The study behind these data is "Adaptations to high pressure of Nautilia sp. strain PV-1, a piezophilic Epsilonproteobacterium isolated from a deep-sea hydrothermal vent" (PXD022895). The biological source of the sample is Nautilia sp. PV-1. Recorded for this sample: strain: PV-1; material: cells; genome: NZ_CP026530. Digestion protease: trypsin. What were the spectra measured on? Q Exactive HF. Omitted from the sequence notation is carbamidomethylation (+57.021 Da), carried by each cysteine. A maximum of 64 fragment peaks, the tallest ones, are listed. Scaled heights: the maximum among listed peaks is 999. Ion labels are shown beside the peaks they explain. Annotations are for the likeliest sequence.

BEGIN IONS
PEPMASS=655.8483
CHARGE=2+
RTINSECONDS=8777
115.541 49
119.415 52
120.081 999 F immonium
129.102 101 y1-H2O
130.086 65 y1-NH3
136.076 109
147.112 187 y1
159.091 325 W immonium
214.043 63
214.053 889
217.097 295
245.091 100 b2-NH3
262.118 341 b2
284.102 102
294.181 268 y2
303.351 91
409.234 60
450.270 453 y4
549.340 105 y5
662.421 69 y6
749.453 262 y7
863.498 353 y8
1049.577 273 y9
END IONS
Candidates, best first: {"FNWNSLVGVFK": "very strong, 99%"}
Molecular formula: C64H91N15O15; Theoretical neutral mass: 1309.6819 Da; Mass error: +0.1 ppm; Explained intensity: 70%; Cleavages seen: 8 of 10; Source protein: Uncharacterized protein (NAMH_0727, B9L923); Location: 17-27; Cleavage: one end was not made by the enzyme